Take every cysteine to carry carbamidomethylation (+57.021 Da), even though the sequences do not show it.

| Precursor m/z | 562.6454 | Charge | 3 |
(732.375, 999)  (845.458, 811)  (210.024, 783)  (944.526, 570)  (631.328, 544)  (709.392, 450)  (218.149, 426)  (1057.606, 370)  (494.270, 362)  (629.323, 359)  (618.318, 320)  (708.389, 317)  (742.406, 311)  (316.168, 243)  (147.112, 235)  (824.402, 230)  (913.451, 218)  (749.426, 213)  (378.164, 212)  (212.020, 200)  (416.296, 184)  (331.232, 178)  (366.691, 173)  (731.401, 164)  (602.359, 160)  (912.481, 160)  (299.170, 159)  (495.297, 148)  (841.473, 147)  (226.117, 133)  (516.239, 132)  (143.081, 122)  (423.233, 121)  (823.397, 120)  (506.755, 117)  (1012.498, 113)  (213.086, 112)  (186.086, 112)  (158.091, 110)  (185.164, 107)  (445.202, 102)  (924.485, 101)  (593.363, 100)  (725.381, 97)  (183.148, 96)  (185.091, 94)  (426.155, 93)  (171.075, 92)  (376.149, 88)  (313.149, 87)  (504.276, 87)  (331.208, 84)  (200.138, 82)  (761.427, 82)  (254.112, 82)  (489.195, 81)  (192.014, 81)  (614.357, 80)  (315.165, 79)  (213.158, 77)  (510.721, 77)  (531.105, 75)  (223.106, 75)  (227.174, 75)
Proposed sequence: SDKNAIIVITHYQR[+28.0313] [favoured]
Precursor neutral mass: 1684.914 Da
Ion assignments:
(732.375, 999)[y5]  (845.458, 811)[y6]  (210.024, 783)[none]  (944.526, 570)[y7]  (631.328, 544)[y4]  (709.392, 450)[none]  (218.149, 426)[none]  (1057.606, 370)[y8]  (494.270, 362)[y3]  (629.323, 359)[b6]  (618.318, 320)[none]  (708.389, 317)[none]  (742.406, 311)[b7]  (316.168, 243)[y4 2+]  (147.112, 235)[none]  (824.402, 230)[none]  (913.451, 218)[none]  (749.426, 213)[none]  (378.164, 212)[none]  (212.020, 200)[none]  (416.296, 184)[none]  (331.232, 178)[none]  (366.691, 173)[y5 2+]  (731.401, 164)[none]  (602.359, 160)[none]  (912.481, 160)[none]  (299.170, 159)[int(NAI)]  (495.297, 148)[y12 3+]  (841.473, 147)[b8]  (226.117, 133)[none]  (516.239, 132)[b5]  (143.081, 122)[none]  (423.233, 121)[y6 2+]  (823.397, 120)[none]  (506.755, 117)[none]  (1012.498, 113)[none]  (213.086, 112)[none]  (186.086, 112)[int(NA)]  (158.091, 110)[int(NA-CO)]  (185.164, 107)[int(IV-CO)]  (445.202, 102)[b4]  (924.485, 101)[none]  (593.363, 100)[none]  (725.381, 97)[b7-NH3]  (183.148, 96)[none]  (185.091, 94)[none]  (426.155, 93)[none]  (171.075, 92)[none]  (376.149, 88)[none]  (313.149, 87)[b3-H2O]  (504.276, 87)[none]  (331.208, 84)[y2]  (200.138, 82)[none]  (761.427, 82)[none]  (254.112, 82)[none]  (489.195, 81)[none]  (192.014, 81)[none]  (614.357, 80)[none]  (315.165, 79)[b6 2+]  (213.158, 77)[int(IV)]  (510.721, 77)[none]  (531.105, 75)[none]  (223.106, 75)[b4 2+]  (227.174, 75)[int(II)]

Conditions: The sample was taken from Flavobacterium johnsoniae UW101. The sample: strain: UW101; material: soluble fraction; extract: SDS-PAGE gel bands, trypsin digest. Cleaved with trypsin. Recorded on Orbitrap Fusion Lumos.